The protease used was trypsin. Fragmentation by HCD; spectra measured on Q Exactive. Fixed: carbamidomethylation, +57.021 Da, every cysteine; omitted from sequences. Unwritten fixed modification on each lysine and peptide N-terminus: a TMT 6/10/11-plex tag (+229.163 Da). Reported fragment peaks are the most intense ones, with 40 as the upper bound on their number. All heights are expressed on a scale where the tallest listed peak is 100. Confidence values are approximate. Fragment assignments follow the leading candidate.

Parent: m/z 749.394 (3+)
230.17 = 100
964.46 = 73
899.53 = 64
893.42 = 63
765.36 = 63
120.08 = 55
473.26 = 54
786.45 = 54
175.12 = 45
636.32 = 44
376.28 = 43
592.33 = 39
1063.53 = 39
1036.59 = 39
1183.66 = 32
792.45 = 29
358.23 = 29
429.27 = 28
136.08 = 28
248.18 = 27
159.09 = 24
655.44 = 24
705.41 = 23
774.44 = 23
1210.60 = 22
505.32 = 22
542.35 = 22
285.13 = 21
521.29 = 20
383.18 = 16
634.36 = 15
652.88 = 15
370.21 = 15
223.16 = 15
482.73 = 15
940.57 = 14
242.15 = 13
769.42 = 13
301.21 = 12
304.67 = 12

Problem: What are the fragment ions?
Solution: y1+ +R 175.12 | y6+ 786.45 | y7+ +L 899.53 | y8+ +H 1036.59 | y9+ +F 1183.66 | y9++ 592.33 | b1+ +Q 358.23 | b2+ +D 473.26 | b3+ +Y 636.32 | b4+ +E 765.36 | b5+ +Q 893.42 | b6+ +A 964.46 | b7+ +V 1063.53 | b8+ +F 1210.60 | y6-NH3+ 769.42 | internal LQ 242.15 | internal FH 285.13 | internal LQQ 370.21 | Imm-F 120.08 | Imm-Y 136.08 | cleaved tag 230.17

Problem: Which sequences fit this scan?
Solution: QDYEQAVFHLQQLLER
Probability correct: 99%
Not ruled out: none found

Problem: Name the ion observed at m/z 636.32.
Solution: That peak, m/z 636.32, is b3+: the first 3 residues (QDY), charge 1+.

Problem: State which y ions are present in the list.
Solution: y1, y6, y7, y8 and y9.